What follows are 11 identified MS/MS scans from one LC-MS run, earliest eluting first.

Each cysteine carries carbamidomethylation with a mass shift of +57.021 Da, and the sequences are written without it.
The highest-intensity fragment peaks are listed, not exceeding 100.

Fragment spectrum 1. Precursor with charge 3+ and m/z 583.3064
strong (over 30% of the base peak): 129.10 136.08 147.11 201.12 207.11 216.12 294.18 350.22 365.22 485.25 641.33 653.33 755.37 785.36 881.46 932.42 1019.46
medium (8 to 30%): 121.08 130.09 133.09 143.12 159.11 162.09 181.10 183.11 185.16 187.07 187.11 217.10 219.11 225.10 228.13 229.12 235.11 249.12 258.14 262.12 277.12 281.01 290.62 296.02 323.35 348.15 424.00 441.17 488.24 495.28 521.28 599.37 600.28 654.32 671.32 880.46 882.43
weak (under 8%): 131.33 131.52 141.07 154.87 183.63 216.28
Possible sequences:
  VLHSTDLNLNFEAFK 0.99
Monoisotopic mass: 1746.8941 Da
Bonds covered: 8 of 14
Peaks accounted for: y1-H2O at 129.10 | y1-NH3 at 130.09 | y1 at 147.11 | y3(2+) at 183.11 | a2 at 185.16 | y2 at 294.18 | int. FEA at 348.15 | b3 at 350.22 | y3 at 365.22 | int. HSTD at 441.17 | y5 at 641.33 | b6 at 653.33 | y6 at 755.37 | b8 at 880.46
Likely co-fragmented peptide: FSFNADYFR, charge 2, m/z 583.77; its peaks: b2 at 235.11 | y3 at 485.25 | y4 at 600.28 | y5 at 671.32 | y6 at 785.36 | y7 at 932.42 | y8 at 1019.46

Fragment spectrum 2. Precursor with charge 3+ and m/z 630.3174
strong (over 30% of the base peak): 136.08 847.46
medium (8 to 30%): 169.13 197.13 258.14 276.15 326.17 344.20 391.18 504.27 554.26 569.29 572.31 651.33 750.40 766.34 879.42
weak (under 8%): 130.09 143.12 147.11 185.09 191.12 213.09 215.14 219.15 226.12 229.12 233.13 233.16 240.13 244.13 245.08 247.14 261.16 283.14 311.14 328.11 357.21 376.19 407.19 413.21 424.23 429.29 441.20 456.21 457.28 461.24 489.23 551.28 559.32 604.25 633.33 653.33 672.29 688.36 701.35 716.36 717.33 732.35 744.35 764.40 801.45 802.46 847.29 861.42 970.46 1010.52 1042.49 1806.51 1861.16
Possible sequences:
  YFKDPDLYPVFIDEK 0.99
Monoisotopic mass: 1887.9295 Da
Bonds covered: 10 of 14
Peaks accounted for: y1-NH3 at 130.09 | imm Y at 136.08 | y1 at 147.11 | int. PV-CO at 169.13 | int. DP-CO at 185.09 | int. PV at 197.13 | int. DP at 213.09 | int. VF-CO at 219.15 | int. DL at 229.12 | int. FI-CO at 233.16 | int. KD at 244.13 | int. DE at 245.08 | int. VF at 247.14 | y2-H2O at 258.14 | int. FI at 261.16 | y2 at 276.15 | a2 at 283.14 | b2 at 311.14 | int. PDL at 326.17 | int. DPD at 328.11 | int. PVF at 344.20 | int. FID at 376.19 | y3 at 391.18 | y7(2+) at 424.23 | int. DPDL at 441.20 | int. KDPD at 456.21 | int. PVFI at 457.28 | int. PDLY at 489.23 | y4 at 504.27 | b4 at 554.26 | int. PVFID at 572.31 | y5-H2O at 633.33 | int. PVFIDE at 701.35 | y6 at 750.40 | b6 at 766.34 | y7 at 847.46 | b7-H2O at 861.42 | b7 at 879.42 | y8 at 1010.52 | b8 at 1042.49

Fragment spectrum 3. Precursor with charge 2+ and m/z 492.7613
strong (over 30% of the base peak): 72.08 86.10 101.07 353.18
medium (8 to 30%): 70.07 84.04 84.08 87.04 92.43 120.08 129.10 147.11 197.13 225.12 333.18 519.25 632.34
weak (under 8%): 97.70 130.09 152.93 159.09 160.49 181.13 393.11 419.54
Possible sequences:
  (-17.03)-QLQLWGEK 0.99
Monoisotopic mass: 983.5076 Da
Bonds covered: 5 of 7
Peaks accounted for: a1 at 84.04 | imm K-NH3 at 84.08 | imm L/I at 86.10 | imm Q at 101.07 | y1-H2O at 129.10 | y1-NH3 at 130.09 | y1 at 147.11 | imm W at 159.09 | a2 at 197.13 | b2 at 225.12 | y3 at 333.18 | b3 at 353.18 | y4 at 519.25 | y5 at 632.34

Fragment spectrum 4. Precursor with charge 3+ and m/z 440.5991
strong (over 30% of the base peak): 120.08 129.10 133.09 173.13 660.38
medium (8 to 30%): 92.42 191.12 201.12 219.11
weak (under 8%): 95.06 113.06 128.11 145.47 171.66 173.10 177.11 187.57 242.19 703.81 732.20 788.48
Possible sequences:
  SLAFLKPLFQR 0.90
Monoisotopic mass: 1318.7761 Da
Bonds covered: 3 of 10
Peaks accounted for: imm F at 120.08 | a2 at 173.13 | int. AF-CO at 191.12 | b2 at 201.12 | int. AF at 219.11 | int. LK at 242.19 | y5 at 660.38 | y6 at 788.48

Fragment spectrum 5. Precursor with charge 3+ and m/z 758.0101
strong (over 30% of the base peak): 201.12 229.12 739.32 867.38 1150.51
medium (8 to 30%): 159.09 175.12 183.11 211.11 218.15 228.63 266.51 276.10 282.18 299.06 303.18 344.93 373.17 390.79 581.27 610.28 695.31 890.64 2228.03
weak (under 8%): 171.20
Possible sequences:
  EVVSGLDFM(+15.99)QPWQEQCFR 0.90
Monoisotopic mass: 2271.0089 Da
Bonds covered: 6 of 17
Peaks accounted for: imm W at 159.09 | y1 at 175.12 | a2 at 201.12 | b2-H2O at 211.11 | b2 at 229.12 | int. M(+15.99)Q at 276.10 | int. SGLD at 373.17 | y4 at 610.28 | y5 at 739.32 | y6 at 867.38 | y8 at 1150.51

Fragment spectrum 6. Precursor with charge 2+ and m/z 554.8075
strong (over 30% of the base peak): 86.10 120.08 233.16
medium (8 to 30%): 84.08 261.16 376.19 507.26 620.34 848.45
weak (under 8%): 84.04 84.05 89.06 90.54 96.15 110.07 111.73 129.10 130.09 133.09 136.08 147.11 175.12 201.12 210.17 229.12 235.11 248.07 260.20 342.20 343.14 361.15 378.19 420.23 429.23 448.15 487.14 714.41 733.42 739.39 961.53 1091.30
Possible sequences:
  FLDIISCLK 0.99
Monoisotopic mass: 1107.5998 Da
Bonds covered: 8 of 8
Peaks accounted for: imm K-NH3 at 84.08 | imm L/I at 86.10 | imm F at 120.08 | y1-H2O at 129.10 | y1-NH3 at 130.09 | y1 at 147.11 | int. IS at 201.12 | int. LD at 229.12 | a2 at 233.16 | int. SC at 248.07 | y2 at 260.20 | b2 at 261.16 | int. LDI at 342.20 | int. ISC-H2O at 343.14 | int. ISC at 361.15 | b3 at 376.19 | y3 at 420.23 | int. DIIS at 429.23 | y4 at 507.26 | y5 at 620.34 | y6 at 733.42 | y7 at 848.45 | y8 at 961.53

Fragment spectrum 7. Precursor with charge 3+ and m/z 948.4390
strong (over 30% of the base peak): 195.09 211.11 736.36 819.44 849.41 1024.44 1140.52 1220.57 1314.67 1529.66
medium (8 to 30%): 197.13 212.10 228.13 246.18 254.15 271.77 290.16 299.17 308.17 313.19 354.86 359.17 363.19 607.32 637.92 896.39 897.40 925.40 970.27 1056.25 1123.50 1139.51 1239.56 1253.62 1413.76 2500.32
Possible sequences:
  HGIEGIECLEEFDPNFHNAIM(+15.99)QVK 0.90
Monoisotopic mass: 2842.3055 Da
Bonds covered: 8 of 23
Peaks accounted for: b2 at 195.09 | y2 at 246.18 | b3-H2O at 290.16 | int. NAI at 299.17 | b3 at 308.17 | int. PNF at 359.17 | b6 at 607.32 | b7 at 736.36 | y7 at 819.44 | b8 at 896.39 | y11 at 1314.67 | b13 at 1529.66

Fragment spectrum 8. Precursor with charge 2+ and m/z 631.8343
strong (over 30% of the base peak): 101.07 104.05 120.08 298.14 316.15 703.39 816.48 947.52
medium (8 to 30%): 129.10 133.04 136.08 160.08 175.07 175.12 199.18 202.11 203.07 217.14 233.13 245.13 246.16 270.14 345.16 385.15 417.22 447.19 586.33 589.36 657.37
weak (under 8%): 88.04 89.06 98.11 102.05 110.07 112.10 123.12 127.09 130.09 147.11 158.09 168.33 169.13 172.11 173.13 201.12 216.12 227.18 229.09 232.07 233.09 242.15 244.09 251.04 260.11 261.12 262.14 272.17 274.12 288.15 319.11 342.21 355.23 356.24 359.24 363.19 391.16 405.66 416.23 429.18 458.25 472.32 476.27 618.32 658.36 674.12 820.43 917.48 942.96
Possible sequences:
  DSIMLACILAR 0.99
Monoisotopic mass: 1261.6523 Da
Bonds covered: 8 of 10
Peaks accounted for: a1 at 88.04 | imm M at 104.05 | imm C(cam) at 133.04 | y1-NH3 at 158.09 | int. SI-CO at 173.13 | a2 at 175.07 | y1 at 175.12 | int. IL-CO at 199.18 | int. SI at 201.12 | b2 at 203.07 | int. IM-CO at 217.14 | int. IL at 227.18 | int. AC at 232.07 | int. IM at 245.13 | y2 at 246.16 | int. CI at 274.12 | a3 at 288.15 | b3-H2O at 298.14 | b3 at 316.15 | y3-NH3 at 342.21 | int. LAC at 345.16 | y3 at 359.24 | b4-H2O at 429.18 | b4 at 447.19 | int. LACI at 458.25 | y4 at 472.32 | y6 at 703.39 | y7 at 816.48 | y8 at 947.52

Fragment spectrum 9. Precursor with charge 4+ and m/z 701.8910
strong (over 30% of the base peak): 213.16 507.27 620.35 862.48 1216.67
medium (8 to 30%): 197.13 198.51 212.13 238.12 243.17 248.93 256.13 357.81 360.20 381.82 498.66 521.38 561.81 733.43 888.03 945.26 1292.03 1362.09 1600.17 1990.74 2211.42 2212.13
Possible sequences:
  LVITNLHAGLGANNVTPASVEIIFNAR 0.90
Monoisotopic mass: 2803.5345 Da
Bonds covered: 7 of 26
Peaks accounted for: b2 at 213.16 | int. PAS-H2O at 238.12 | int. PAS at 256.13 | y3 at 360.20 | y4 at 507.27 | y5 at 620.35 | y6 at 733.43 | y7 at 862.48 | y11 at 1216.67

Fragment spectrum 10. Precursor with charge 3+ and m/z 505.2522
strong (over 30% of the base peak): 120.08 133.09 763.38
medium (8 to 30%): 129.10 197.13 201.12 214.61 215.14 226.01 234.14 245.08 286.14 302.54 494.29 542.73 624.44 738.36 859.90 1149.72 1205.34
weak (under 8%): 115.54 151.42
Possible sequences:
  EIESGFIDELFSK 0.90
Monoisotopic mass: 1512.7348 Da
Bonds covered: 3 of 12
Peaks accounted for: imm F at 120.08 | y1-H2O at 129.10 | a2 at 215.14 | y2 at 234.14 | y4 at 494.29 | y6 at 738.36

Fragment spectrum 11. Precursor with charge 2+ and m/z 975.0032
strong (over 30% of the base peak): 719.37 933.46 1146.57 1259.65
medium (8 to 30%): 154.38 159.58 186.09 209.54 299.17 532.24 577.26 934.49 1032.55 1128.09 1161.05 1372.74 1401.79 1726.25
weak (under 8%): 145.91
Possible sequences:
  GQYDLILNVVDSTNLER 0.90
Monoisotopic mass: 1947.9902 Da
Bonds covered: 6 of 16
Peaks accounted for: b2 at 186.09 | b5 at 577.26 | y6 at 719.37 | y8 at 933.46 | y10 at 1146.57 | y11 at 1259.65 | y12 at 1372.74

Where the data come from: Bacterial cell lysates digested with trypsin, with phosphopeptide analysis; LC-MS/MS on Q Exactive and TripleTOF 5600 instruments. Conditions of this sample: organism: Helicobacter pylori. The proteins had been digested by trypsin.